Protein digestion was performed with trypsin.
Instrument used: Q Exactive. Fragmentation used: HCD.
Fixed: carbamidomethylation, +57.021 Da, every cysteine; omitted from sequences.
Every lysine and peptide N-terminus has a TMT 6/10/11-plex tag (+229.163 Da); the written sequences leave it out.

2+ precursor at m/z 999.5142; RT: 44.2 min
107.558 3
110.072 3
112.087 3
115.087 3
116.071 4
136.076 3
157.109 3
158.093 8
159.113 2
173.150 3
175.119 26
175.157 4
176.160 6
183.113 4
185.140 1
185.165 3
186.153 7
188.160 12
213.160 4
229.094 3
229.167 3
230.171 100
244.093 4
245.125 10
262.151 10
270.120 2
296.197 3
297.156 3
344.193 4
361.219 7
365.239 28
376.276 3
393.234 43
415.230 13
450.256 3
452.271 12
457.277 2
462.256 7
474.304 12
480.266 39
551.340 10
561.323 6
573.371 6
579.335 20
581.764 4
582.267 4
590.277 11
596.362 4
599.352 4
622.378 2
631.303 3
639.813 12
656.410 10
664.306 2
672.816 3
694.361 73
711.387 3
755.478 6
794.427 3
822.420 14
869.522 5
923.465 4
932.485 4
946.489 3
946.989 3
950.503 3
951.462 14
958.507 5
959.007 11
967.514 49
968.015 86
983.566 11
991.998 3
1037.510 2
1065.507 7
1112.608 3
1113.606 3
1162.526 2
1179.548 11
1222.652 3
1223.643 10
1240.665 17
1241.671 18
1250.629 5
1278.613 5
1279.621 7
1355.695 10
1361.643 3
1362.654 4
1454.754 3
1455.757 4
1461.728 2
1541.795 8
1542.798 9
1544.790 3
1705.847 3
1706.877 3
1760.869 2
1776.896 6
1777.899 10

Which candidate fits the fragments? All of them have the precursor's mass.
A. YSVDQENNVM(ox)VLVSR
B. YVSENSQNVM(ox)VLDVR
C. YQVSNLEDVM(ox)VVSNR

The answer is A. Counting the matched b and y ions gives 14 for A, 6 for B and 2 for C.

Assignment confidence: 99%
Identified fragments: 112.087 Imm-R-17 | 136.076 Imm-Y | 157.109 y1-18 | 158.093 y1-17 | 175.119 y1 | 230.171 tag ion | 245.125 y2-17 | 262.151 y2 | 344.193 y3-17 | 361.219 y3 | 365.239 a1 | 393.234 b1 | 452.271 a2 | 457.277 y4-17 | 462.256 b2-18 | 474.304 y4 | 480.266 b2 | 551.340 a3 | 561.323 b3-18 | 573.371 y5 | 579.335 b3 | 656.410 y6-64 | 694.361 b4 | 755.478 y7-64 | 794.427 a5 | 822.420 b5 | 869.522 y8-64 | 923.465 a6 | 951.462 b6 | 967.514 prec-64^2+ | 968.015 prec-64^2+ isotope | 983.566 y9-64 | 1037.510 a7 | 1065.507 b7 | 1112.608 y10-64 | 1113.606 y10-64 isotope | 1162.526 b8-17 | 1179.548 b8 | 1240.665 y11-64 | 1241.671 y11-64 isotope | 1250.629 a9 | 1278.613 b9 | 1279.621 b9 isotope | 1355.695 y12-64 | 1454.754 y13-64 | 1455.757 y13-64 isotope | 1541.795 y14-64 | 1542.798 y14-64 isotope